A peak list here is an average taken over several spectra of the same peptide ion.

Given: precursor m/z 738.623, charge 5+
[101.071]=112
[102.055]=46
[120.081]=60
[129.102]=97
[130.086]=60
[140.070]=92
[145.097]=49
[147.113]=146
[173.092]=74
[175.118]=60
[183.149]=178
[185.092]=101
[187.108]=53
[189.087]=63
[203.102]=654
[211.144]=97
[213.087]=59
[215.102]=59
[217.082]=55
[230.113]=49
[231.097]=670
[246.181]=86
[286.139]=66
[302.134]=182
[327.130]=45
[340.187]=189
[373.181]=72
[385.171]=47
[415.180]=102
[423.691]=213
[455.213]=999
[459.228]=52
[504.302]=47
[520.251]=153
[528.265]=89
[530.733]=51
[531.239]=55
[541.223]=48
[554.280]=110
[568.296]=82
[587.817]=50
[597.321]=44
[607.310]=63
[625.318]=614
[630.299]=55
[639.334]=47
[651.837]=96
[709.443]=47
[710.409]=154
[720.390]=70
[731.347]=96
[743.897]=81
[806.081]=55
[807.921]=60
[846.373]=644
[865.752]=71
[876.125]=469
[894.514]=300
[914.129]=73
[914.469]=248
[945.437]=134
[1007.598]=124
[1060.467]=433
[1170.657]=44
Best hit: TEATQGIVVILQSGGRRYALLVDQLIGQHQVVVK (about even, 60%) / something unlisted (about even, 40%)
Interpreted peaks:
231.097	b(2)
203.102	a(2)
894.514	y(8)
302.134	b(3)
147.113	y(1)
1007.598	y(9)
101.071	Imm-Q
129.102	y(1)-H2O
246.181	y(2)
130.086	y(1)-NH3
213.087	b(2)-H2O
531.239	b(5)
385.171	b(4)-H2O
504.302	y(9)²⁺
102.055	Imm-E

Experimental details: The sample under study is from Escherichia coli. Precursors were fragmented using HCD.